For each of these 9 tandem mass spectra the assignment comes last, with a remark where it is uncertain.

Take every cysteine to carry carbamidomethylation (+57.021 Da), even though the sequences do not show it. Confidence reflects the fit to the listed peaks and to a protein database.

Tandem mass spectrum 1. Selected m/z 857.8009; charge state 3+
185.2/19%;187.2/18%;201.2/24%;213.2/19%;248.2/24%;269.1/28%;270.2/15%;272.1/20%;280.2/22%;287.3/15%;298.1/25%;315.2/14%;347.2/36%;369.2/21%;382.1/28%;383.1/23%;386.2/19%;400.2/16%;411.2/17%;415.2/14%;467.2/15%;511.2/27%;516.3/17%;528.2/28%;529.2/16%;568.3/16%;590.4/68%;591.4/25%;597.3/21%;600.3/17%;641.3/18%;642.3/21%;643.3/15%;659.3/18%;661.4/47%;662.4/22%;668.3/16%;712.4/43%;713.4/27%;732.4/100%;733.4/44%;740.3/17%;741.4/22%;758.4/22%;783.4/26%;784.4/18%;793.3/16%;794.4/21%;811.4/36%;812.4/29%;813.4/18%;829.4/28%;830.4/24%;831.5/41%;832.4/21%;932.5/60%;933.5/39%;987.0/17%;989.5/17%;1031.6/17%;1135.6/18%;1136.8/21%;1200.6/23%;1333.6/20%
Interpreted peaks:
y2+ 248.2
y3+ 347.2
y5-NH3+ or y11++ 516.3
b6-H2O+ 528.2
y6+ 590.4
y6+ iso1 591.4
b7-H2O+ 641.3
b7-NH3+ 642.3
b7+ 659.3
y7+ 661.4
y7+ iso1 662.4
y8+ 732.4
y8+ iso1 733.4
b8-H2O+ 740.3
b8-NH3+ 741.4
b8+ 758.4
b9-H2O+ or b17-H2O++ 811.4
b9+ 829.4
y9+ 831.5
y9+ iso1 832.4
y10+ 932.5
y10+ iso1 933.5
y11+ 1031.6
Possible identities:
1. TGSNSVLVAPVTLGEDVTVAAGSVVTK 0.90

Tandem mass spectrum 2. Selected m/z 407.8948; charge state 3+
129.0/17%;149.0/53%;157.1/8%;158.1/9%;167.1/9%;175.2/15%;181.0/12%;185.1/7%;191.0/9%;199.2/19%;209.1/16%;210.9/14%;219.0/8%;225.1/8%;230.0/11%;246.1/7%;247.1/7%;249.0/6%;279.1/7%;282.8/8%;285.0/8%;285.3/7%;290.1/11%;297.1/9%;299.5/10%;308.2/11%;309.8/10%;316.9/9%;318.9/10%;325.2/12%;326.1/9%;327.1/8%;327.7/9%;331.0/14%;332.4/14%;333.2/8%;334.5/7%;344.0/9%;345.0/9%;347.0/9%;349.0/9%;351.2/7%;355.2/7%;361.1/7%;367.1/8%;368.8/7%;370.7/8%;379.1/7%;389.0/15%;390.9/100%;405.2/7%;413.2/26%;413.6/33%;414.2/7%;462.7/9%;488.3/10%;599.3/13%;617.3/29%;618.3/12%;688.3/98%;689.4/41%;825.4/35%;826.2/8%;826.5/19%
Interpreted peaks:
y1-H2O+ 157.1
y1-NH3+ 158.1
y1+ 175.2
a2+ or b4++ 199.2
b2-H2O+ 209.1
y2+ 246.1
y6++ 345.0
y7++ 413.6
y8++ 462.7
y4+ 488.3
y5+ 617.3
y5+ iso1 618.3
y6+ 688.3
y6+ iso1 689.4
y7+ 825.4
Possible identities:
1. LIAVHAENQAR 0.99

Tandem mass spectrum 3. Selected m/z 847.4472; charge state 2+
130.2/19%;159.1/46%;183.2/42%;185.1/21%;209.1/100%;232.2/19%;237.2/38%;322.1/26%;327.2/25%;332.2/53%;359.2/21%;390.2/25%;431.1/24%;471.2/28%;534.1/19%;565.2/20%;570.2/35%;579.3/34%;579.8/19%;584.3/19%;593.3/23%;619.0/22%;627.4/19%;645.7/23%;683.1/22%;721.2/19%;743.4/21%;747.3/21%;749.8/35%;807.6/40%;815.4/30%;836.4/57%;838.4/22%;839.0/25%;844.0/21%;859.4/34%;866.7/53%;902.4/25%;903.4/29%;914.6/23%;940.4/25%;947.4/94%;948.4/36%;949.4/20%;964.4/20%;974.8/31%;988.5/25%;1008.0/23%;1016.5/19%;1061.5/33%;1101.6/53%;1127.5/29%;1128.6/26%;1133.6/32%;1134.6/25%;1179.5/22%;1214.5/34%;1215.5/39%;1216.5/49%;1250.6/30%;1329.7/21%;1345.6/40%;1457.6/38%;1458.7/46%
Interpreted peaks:
a2+ 209.1
b2+ 237.2
a3+ 322.1
b3-H2O+ 332.2
y3+ 390.2
a5+ 565.2
b5+ 593.3
precursor-H2O++ 838.4
y7+ 859.4
y8+ 988.5
b9+ 1061.5
y9+ 1101.6
y10+ 1216.5
y12+ 1457.6
Possible identities:
1. HVIQDIELLQDSQR 0.99

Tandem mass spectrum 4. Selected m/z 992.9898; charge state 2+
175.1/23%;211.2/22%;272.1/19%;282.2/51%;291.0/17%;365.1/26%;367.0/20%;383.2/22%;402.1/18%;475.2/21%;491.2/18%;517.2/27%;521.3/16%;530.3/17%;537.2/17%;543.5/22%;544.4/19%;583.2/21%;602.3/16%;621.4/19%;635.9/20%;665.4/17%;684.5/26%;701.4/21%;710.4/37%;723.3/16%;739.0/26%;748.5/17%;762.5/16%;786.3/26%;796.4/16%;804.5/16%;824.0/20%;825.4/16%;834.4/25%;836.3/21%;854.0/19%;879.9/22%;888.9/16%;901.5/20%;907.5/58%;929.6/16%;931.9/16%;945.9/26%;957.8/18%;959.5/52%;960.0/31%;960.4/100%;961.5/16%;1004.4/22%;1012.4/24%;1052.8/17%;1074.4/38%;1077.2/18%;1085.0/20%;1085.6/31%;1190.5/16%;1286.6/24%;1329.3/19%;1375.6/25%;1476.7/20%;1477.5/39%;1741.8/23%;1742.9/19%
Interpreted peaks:
y1+ 175.1
b2-H2O+ 211.2
y5+ 475.2
a6+ 583.2
y10+ 959.5
y11+ 1074.4
Possible identities:
1. VEPLATWNDPTSAQAGATR 0.60

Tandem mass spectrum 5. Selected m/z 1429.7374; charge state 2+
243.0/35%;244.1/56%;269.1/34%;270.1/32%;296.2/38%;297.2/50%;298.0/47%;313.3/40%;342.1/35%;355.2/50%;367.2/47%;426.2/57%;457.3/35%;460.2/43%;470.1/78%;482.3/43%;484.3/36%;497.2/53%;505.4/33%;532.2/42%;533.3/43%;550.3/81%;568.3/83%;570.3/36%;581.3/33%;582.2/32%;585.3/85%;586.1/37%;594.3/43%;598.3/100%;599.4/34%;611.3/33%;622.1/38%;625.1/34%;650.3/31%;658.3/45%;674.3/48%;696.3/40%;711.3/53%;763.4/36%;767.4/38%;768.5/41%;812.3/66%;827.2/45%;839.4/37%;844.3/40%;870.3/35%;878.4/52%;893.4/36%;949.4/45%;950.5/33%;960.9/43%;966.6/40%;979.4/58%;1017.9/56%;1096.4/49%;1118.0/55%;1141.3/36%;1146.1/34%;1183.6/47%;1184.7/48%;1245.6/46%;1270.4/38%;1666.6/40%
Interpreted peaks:
y2+ or a3+ 244.1
y4+ 470.1
b5-NH3+ 497.2
b6-NH3+ 568.3
b6+ 585.3
b6+ iso1 586.1
y5+ 598.3
y5+ iso1 599.4
y7+ 812.3
b9-NH3+ 839.4
y17++ or b11-H2O+ 966.6
y10+ 1184.7
Possible identities:
1. SALQNAASIAGM(ox)VLTTECIVVDKPEPK 0.90

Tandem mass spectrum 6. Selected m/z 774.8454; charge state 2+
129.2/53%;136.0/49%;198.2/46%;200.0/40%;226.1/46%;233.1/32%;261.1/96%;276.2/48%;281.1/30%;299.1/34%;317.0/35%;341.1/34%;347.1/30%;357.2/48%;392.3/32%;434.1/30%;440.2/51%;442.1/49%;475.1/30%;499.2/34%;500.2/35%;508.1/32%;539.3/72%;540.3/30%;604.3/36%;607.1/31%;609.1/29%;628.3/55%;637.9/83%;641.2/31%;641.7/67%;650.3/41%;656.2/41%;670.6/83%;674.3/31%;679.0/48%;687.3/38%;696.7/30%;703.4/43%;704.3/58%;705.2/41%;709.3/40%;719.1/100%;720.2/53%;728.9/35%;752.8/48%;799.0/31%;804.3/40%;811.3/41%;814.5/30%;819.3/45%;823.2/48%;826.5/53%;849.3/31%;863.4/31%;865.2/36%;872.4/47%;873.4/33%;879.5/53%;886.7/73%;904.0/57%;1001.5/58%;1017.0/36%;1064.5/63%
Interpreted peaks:
immonium Y 136.0
y2+ 261.1
b3-H2O+ 299.1
b3+ 317.0
y3+ 392.3
y4+ 539.3
y4+ iso1 540.3
y6+ 709.3
y7+ 872.4
y7+ iso1 873.4
y8+ 1001.5
Possible identities:
1. QSTCAEYGIFMNK 0.99

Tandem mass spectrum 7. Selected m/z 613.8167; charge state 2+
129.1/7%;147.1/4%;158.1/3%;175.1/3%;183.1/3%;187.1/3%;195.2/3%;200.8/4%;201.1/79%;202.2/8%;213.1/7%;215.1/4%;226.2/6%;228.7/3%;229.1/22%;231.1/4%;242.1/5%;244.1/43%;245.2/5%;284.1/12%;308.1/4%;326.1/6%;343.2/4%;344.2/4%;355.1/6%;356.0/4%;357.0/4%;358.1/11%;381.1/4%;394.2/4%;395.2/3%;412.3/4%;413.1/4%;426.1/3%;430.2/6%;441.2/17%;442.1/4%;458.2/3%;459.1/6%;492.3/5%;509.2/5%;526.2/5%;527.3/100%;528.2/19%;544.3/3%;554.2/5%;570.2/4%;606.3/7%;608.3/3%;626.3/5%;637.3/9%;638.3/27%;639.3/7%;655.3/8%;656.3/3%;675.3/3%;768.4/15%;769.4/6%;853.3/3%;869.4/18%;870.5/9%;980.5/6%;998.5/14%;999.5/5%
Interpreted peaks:
y1-H2O+ 129.1
y1+ 147.1
a2+ 201.1
y2-H2O+ 226.2
b2+ 229.1
y2+ 244.1
y3-H2O+ 355.1
b3+ 358.1
y4-H2O+ 412.3
y4+ 430.2
b4-H2O+ 441.2
b4-H2O+ iso1 442.1
b4+ 459.1
y5-H2O+ 509.2
y5+ 527.3
y5+ iso1 528.2
a5+ 544.3
b5-H2O+ 554.2
y6-H2O+ 637.3
y6-NH3+ 638.3
y6-NH3+ iso1 639.3
y6+ 655.3
y6+ iso1 656.3
y7+ 768.4
y8+ 869.4
y8+ iso1 870.5
y9-H2O+ 980.5
y9+ 998.5
y9+ iso1 999.5
Possible identities:
1. DLETLQPGEPK 0.99

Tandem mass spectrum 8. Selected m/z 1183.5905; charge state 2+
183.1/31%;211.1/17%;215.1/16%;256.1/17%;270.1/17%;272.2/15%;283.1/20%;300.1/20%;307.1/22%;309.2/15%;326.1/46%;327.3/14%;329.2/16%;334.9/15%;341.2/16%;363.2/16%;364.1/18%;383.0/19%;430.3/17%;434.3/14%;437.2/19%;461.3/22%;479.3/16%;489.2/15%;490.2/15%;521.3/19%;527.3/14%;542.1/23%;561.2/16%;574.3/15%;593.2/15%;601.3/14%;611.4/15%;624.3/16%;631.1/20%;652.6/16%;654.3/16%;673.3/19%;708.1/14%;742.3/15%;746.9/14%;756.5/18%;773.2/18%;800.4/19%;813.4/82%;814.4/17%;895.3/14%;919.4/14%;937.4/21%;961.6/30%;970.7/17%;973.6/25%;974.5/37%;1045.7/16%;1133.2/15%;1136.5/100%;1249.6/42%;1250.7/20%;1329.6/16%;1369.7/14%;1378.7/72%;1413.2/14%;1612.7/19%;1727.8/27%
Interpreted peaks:
a2+ 272.2
b2+ 300.1
a5+ 611.4
y7+ 813.4
y7+ iso1 814.4
y8+ 973.6
y9+ 1136.5
y10+ 1249.6
y10+ iso1 1250.7
y11+ 1378.7
y13+ 1612.7
y14+ 1727.8
Possible identities:
1. WLEPLDYAELYCPIEVLSR 0.90

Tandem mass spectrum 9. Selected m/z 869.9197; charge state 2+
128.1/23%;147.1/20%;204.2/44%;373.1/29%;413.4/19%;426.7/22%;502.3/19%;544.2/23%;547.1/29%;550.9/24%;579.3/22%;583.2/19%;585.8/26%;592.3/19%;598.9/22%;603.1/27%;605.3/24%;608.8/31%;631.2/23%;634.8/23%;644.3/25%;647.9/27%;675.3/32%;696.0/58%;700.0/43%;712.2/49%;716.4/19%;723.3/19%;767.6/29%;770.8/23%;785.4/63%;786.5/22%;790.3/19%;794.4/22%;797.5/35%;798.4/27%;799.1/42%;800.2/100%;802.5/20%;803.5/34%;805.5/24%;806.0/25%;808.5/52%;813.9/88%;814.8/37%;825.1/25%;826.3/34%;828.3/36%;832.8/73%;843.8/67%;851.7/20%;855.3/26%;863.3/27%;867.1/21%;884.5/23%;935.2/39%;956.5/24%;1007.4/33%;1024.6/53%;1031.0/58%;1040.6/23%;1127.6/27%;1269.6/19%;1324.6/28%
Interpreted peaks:
y1+ 147.1
y2+ 204.2
y5+ 547.1
y6+ 644.3
b8+ 935.2
y11+ 1324.6
Possible identities:
1. VSDLNYKDCPTEIGK 0.90

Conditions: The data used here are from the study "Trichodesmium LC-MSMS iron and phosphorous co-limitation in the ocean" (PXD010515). Taxonomy: Trichodesmium erythraeum IMS101. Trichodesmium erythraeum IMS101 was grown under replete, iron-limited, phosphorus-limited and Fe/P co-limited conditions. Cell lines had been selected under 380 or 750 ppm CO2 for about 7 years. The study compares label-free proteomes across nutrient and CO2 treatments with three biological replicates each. Experimental condition: strain: IMS101. Digestion protease: trypsin. The instrument used was Orbitrap Fusion. Expect fragment mass errors of up to 0.5 m/z.